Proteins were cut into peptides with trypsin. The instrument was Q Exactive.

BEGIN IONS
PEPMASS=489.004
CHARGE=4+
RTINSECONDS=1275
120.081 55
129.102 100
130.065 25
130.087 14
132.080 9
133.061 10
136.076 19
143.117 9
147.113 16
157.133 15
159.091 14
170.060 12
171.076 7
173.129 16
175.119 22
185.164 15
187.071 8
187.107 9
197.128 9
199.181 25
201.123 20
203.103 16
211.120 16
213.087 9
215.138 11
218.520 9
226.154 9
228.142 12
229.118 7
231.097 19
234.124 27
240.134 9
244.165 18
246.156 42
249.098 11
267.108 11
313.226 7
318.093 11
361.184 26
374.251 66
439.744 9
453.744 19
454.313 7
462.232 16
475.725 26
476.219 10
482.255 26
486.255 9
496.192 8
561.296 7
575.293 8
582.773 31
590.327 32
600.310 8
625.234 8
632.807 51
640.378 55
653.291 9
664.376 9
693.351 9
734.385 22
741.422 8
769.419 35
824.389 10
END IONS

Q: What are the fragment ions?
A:
| m/z | ion |
|---|---|
| 147.113 | y1 +K |
| 374.251 | y3 +AR |
| 590.327 | y5 +TD |
| 228.142 | b2 +AR |
| 454.313 | b4 +IL |
| 640.378 | b6 +AD |
| 769.419 | b7 +E |
| 453.744 | b8²⁺ +H |
| 482.255 | b9²⁺ +G |
| 575.293 | b10²⁺ +W |
| 632.807 | b11²⁺ +D |
| 129.102 | y1-H2O |
| 130.087 | y1-NH3 |
| 211.120 | b2-NH3 |
| 741.422 | a7 |
| 496.192 | internal-HGWD |
| 159.091 | imm(W) |

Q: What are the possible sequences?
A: ARILADEHGWDVTDARK (99%)

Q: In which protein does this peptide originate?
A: Elongation factor 2 (AA0117_g10212, A0A177DKK1, Alternaria alternata), residues 616 to 632 (shared; other genes: 1).

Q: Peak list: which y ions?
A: y1, y3 and y5.

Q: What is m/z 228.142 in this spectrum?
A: That peak, m/z 228.142, is b2: the first 2 residues (AR), charge 1+.

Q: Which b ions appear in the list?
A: b2, b4, b6, b7, b8, b9, b10 and b11.